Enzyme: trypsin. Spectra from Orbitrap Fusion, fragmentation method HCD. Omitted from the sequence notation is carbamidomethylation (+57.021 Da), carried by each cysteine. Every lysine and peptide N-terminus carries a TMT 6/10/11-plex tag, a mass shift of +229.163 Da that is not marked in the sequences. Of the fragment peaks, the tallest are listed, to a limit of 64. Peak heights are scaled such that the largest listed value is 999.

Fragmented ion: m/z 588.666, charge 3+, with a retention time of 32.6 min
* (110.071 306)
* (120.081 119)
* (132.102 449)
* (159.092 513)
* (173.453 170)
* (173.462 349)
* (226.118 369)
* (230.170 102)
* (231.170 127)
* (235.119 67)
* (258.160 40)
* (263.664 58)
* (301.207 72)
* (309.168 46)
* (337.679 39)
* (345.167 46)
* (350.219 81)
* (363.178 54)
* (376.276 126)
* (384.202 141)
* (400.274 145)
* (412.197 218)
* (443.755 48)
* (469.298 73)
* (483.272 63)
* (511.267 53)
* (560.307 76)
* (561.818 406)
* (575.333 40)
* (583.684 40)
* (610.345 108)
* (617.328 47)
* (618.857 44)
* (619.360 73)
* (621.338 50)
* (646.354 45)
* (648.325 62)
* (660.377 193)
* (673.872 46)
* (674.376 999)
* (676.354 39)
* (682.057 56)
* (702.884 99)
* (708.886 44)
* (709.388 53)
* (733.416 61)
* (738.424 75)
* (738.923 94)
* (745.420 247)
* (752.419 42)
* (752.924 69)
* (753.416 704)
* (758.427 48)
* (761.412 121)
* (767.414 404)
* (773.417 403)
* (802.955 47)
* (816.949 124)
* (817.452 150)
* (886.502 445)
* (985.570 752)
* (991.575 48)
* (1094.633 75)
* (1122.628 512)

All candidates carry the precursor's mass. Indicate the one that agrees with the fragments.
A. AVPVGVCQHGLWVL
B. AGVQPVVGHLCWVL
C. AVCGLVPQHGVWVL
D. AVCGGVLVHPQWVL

Option D: AVCGGVLVHPQWVL. Matches (b and y ions) = 7 for A, 6 for B, 9 for C and 16 for D.

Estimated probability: 99%
Matched peaks: b11²⁺ at 674.38, b8 at 985.57, W immonium at 159.09, b9 at 1122.63, y1 at 132.10, b7 at 886.50, b9²⁺ at 561.82, b12²⁺ at 767.41, b6 at 773.42, PQ internal at 226.12, H immonium at 110.07, a6 at 745.42, PQW internal at 412.20, b13²⁺ isotope at 817.45, b2 at 400.27, y2 at 231.17, b13²⁺ at 816.95, b10²⁺ at 610.35, cleaved tag at 230.17, LVH internal at 350.22, b3 at 560.31, a9 at 1094.63, b1 at 301.21, HP internal at 235.12, HPQ internal at 363.18, PQWV internal at 511.27, y8 at 991.58, b4 at 617.33